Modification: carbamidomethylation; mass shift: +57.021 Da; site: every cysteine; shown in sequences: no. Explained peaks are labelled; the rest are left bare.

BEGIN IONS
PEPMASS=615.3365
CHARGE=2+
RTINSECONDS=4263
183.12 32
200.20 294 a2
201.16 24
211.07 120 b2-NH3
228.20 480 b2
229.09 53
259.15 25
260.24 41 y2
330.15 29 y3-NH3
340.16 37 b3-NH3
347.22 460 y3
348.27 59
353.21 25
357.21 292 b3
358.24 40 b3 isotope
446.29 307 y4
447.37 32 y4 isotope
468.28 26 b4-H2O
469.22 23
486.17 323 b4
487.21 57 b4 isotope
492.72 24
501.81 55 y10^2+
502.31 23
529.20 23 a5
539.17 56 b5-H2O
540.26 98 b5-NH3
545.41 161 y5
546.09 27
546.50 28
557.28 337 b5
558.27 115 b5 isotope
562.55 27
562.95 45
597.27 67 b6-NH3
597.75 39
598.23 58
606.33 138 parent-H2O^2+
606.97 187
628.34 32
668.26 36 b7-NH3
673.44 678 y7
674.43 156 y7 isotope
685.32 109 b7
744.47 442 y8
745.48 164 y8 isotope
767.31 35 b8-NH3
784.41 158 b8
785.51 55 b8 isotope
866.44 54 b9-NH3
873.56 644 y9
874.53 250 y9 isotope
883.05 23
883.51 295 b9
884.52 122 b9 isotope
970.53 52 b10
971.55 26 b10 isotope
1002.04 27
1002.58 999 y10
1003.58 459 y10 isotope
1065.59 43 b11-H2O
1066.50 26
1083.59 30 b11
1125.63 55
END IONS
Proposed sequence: NLEEAGAVVSLK
P(correct): 99%
Formula: C53H92N14O19; Monoisotopic mass: 1228.6663 Da; Error: -6.4 ppm; Matched intensity: 91%; Cleavages seen: 9 of 11; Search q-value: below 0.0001; Protein match: Uncharacterized protein (AB1Y20_021241, A0AB34JKY8); Protein's organism: Prymnesium parvum; Observed mass: 1228.658 Da; Order not shown by the fragments: N1-L2, G6-A7

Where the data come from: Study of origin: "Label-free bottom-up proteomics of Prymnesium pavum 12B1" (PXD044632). Source species: Prymnesium parvum. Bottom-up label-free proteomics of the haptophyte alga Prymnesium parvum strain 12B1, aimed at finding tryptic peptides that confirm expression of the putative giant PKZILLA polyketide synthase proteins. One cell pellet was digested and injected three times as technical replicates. Sample conditions: strain: 12B1; material: lyophilized cell pellet; extract: tryptic peptides (urea/SDS lysate). Digestion: trypsin. MS2 spectra: CID, acquired on Orbitrap Fusion. Expect fragment mass errors of up to 0.5 m/z.